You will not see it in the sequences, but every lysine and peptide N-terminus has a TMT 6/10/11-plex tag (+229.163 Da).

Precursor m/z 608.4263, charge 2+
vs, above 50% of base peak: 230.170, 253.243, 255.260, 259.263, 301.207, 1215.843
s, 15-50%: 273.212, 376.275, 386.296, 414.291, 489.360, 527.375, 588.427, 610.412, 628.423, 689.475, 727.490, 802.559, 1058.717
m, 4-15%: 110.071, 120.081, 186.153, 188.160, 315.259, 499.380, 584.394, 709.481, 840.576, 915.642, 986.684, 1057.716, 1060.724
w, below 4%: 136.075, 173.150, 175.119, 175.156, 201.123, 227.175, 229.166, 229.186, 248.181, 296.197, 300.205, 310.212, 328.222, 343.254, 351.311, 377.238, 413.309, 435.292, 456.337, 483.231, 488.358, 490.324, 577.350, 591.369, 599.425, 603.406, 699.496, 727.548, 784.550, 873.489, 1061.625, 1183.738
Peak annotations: 201.12 -> internal TV, 227.18 -> internal IL, 230.17 -> intact tag, 273.21 -> a1, 301.21 -> b1, 310.21 -> internal ILT-H2O, 328.22 -> internal ILT, 376.28 -> y1, 386.30 -> a2, 414.29 -> b2, 489.36 -> y2, 499.38 -> a3, 527.38 -> b3, 588.43 -> y3, 599.43 -> prec-H2O++, 610.41 -> b4-H2O, 628.42 -> b4, 689.48 -> y4, 699.50 -> a5, 709.48 -> b5-H2O, 727.49 -> b5, 784.55 -> y5-H2O, 802.56 -> y5, 840.58 -> b6, 915.64 -> y6, 1215.84 -> prec
Shortlist:
  AILTVLK (high, 99%)
Molecular formula: C52[13C]8H108N10[15N]2O13 | Theoretical neutral mass: 1214.8368 Da | Error: +1.0 ppm | Bonds covered: 6 of 6 | Precursor neutral mass: 1214.838 Da | Order not shown by the fragments: none

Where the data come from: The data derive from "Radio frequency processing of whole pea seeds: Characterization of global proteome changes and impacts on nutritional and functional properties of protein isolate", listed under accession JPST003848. In terms of species, the sample is from Lathyrus oleraceus subsp. oleraceus. The sample: material: seed protein isolate. The peptides result from digestion with trypsin. Run on Q Exactive.